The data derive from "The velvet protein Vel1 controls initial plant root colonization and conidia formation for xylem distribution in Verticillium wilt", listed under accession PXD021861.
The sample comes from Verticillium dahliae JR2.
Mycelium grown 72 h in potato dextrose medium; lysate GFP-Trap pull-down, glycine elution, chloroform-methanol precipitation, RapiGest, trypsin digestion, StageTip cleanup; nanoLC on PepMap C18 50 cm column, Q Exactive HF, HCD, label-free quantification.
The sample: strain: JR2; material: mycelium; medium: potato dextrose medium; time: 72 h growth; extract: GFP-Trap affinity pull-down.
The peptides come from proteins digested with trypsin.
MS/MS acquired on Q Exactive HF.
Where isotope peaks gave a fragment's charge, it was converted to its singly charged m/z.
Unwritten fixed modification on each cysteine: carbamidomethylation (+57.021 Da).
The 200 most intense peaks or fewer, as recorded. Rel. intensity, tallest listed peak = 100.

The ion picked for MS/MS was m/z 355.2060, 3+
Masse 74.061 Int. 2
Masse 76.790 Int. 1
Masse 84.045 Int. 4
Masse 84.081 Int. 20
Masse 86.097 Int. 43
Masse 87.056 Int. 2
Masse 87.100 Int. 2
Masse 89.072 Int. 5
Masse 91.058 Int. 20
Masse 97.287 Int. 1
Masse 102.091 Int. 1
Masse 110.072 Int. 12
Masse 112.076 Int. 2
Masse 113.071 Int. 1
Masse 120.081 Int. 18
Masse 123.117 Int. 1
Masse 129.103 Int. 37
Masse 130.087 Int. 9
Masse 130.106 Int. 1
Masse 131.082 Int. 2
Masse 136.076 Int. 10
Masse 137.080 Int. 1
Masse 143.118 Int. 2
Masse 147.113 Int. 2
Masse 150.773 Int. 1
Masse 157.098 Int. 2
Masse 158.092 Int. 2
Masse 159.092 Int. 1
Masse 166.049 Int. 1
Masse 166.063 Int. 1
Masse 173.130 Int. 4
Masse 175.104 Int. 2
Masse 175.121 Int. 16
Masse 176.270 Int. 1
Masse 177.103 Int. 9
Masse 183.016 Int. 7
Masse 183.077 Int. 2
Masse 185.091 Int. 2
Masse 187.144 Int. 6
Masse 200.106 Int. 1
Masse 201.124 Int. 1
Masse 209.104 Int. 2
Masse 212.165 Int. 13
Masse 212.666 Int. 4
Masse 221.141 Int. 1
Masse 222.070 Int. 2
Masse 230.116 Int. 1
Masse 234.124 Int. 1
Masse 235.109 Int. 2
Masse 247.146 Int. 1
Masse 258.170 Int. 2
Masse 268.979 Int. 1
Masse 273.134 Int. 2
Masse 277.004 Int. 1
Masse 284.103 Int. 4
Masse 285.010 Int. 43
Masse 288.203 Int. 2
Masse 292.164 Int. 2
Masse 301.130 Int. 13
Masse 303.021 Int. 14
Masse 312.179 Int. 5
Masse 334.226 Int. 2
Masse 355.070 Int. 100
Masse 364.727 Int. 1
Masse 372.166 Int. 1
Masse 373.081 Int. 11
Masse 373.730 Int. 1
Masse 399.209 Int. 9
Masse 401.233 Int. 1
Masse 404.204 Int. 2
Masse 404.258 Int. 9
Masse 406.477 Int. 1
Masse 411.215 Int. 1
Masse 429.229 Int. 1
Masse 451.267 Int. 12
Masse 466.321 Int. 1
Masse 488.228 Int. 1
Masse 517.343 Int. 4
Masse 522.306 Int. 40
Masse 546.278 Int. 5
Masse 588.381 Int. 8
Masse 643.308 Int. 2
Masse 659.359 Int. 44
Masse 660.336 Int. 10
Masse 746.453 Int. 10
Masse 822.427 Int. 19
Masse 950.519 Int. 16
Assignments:
175.121  y1
288.203  y2
451.267  y3
522.306  y4
659.359  y5
822.427  y6
950.519  y7
158.092  y1-NH3
372.166  internal YHA
84.081  K-NH3 immonium
86.097  L/I immonium
110.072  H immonium
136.076  Y immonium
87.100  L/I immonium iso1
137.080  Y immonium iso1
Hits:
1. LKYHAYLR (prob. 0.99)
Theoretical neutral mass: 1062.5974 Da; Error: -1.2 ppm; Intensity explained: 35%; Organism: Verticillium dahliae; Order not fixed by the main ion series: none